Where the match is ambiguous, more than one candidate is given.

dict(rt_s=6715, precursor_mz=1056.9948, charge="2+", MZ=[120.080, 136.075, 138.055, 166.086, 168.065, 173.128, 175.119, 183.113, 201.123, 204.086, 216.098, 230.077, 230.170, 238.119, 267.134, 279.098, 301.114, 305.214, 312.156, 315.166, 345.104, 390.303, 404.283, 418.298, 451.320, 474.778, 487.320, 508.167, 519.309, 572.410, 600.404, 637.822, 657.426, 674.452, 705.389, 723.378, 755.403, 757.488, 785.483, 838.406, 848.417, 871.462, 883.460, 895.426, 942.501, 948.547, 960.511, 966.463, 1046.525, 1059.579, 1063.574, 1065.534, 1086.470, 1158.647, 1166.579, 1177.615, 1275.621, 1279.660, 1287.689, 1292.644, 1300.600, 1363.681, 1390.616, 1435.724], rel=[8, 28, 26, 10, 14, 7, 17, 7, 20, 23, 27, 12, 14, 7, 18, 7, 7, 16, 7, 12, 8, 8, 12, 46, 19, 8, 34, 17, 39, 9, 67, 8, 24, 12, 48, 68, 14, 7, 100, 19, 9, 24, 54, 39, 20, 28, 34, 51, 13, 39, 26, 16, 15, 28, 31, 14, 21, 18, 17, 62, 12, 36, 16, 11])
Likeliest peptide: (+304.21)-LS(+79.97)IGQYDNDAASQVTF
Est. probability: 0.99
Mods: a TMTpro tag on the N-terminus and phosphorylation on S2
Calculated mass: 2111.9737 Da
Error: +0.6 ppm
Cleavages seen: 7 of 15
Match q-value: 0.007
Organism: Mus musculus
Observed mass: 2111.975 Da
Stretches of unproven order: S2-G4, D7-D9, A10-V14
Peak annotations: b5-H3PO4 785.483, b3-H3PO4 600.404, b9-H3PO4 1292.644, b5 883.460, b1 418.298, b10-H3PO4 1363.681, b2-H3PO4 487.320, b6-H3PO4 948.547, immonium Y 136.075, internal SQ 216.098, b7-H3PO4 1063.574, b4-H3PO4 657.426, internal VT 201.123, y2 267.134, internal YDND 508.167, tag ion 305.214, b9 1390.616, b4 755.403, b8-H3PO4 1177.615, b6 1046.525, internal SQV 315.166, internal DN 230.077, y1 166.086, immonium F 120.080, a1 390.303, internal DND 345.104, internal YD 279.098, internal VT-H2O 183.113, internal NDA 301.114, internal VT-CO 173.128

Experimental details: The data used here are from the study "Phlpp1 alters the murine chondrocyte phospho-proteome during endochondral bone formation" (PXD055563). Sample organism: Mus musculus. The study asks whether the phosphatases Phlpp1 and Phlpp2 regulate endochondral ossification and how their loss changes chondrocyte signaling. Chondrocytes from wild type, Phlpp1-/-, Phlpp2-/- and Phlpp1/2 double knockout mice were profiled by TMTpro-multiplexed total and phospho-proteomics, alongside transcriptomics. Sample conditions: material: chondrocytes; extract: phosphopeptide enriched (Fe-NTA); fraction: 04. The digestion used trypsin. Instrument used: Orbitrap Fusion Lumos.